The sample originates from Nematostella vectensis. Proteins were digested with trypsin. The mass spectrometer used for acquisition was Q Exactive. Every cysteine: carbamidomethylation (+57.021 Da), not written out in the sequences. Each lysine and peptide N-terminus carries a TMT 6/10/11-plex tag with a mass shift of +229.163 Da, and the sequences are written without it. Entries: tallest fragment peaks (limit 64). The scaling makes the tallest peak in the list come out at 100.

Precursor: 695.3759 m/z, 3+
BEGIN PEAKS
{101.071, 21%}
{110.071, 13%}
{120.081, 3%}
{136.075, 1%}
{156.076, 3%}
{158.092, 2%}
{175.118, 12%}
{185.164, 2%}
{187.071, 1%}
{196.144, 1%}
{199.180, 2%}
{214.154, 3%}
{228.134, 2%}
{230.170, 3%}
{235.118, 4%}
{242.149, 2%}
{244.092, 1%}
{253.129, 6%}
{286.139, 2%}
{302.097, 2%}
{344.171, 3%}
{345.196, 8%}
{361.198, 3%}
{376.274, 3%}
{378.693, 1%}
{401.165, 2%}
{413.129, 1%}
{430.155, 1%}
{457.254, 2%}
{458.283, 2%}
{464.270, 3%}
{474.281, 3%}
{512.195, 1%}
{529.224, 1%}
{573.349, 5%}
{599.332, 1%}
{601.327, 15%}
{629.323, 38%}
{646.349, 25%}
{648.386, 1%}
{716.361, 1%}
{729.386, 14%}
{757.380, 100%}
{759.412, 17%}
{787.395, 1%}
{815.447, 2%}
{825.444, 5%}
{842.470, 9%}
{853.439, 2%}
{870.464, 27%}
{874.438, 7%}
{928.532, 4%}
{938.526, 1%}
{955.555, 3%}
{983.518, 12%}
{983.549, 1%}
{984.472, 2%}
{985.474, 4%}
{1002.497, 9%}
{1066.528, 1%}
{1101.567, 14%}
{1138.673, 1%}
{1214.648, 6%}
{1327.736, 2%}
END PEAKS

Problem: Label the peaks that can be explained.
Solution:
y1 +R 175.118
y2 +W 361.198
y3 +L 474.281
y4 +V 573.349
y6 +GE 759.412
y7 +D 874.438
y8 +Q 1002.497
y9 +V 1101.567
y10 +I 1214.648
y11 +L 1327.736
b1 +D 345.196
b3 +FH 629.323
b4 +Q 757.380
b5 +L 870.464
b6 +I 983.549
y1-NH3 158.092
y2-NH3 344.171
y3-NH3 457.254
y8-NH3 985.474
b5-NH3 853.439
a2 464.270
a3 601.327
a4 729.386
a5 842.470
a6 955.555
GE internal 187.071
QL-CO internal 214.154
VQ internal 228.134
QL internal 242.149
QD internal 244.092
GEV internal 286.139
DGE internal 302.097
DGEV internal 401.165
QDGE internal 430.155
Q immonium 101.071
H immonium 110.071
F immonium 120.081
cleaved tag 230.170

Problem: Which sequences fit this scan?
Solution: DFHQLIVQDGEVLWR, probability 99%

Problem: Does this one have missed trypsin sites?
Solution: The peptide contains none.